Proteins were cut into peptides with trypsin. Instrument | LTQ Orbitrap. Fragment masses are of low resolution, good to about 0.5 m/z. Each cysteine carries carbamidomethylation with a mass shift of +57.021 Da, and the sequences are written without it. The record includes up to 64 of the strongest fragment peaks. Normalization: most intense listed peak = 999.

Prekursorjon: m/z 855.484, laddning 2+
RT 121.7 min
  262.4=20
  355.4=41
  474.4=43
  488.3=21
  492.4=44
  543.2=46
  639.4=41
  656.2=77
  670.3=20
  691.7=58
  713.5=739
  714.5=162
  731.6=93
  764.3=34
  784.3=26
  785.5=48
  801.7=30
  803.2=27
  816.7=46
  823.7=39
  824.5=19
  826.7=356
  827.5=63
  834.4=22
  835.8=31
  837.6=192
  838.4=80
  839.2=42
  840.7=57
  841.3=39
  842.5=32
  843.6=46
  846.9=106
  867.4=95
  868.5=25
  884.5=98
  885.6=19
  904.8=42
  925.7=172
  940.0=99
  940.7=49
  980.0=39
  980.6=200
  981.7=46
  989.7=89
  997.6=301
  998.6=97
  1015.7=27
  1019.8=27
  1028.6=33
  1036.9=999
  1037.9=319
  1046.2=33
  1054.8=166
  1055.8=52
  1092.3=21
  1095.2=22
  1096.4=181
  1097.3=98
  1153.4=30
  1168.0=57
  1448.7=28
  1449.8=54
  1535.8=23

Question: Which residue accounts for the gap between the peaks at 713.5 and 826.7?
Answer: The gap comes to 113.2. The residue that fits is leucine or isoleucine (L/I), residue mass 113.1.

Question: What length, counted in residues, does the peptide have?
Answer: Peptide length = 14 residues.

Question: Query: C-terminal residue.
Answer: Residue: arginine (R).

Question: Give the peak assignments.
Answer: 262.4 [y2], 488.3 [y4], 713.5 [y6], 826.7 [y7], 925.7 [y8], 1054.8 [y9], 1168.0 [y10], 543.2 [b4], 785.5 [b6], 884.5 [b7], 997.6 [b8], 1535.8 [b13], 1449.8 [y12-H2O], 639.4 [b5-NH3], 867.4 [b7-NH3], 980.6 [b8-NH3], 846.9 [precursor-H2O++], 714.5 [y6 13C], 827.5 [y7 13C], 868.5 [b7-NH3 13C], 885.6 [b7 13C], 981.7 [b8-NH3 13C], 998.6 [b8 13C], 1055.8 [y9 13C]

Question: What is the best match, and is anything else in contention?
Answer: IENWLEVLPQLISR
Estimated probability: 0.99
Could also be: none found

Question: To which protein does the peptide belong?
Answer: Serine/threonine-protein kinase TOR1 (TOR1, P35169), residues 1869 to 1882.

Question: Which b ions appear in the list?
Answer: b4, b6, b7, b8 and b13.

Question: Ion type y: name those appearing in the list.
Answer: y2, y4, y6, y7, y8, y9 and y10.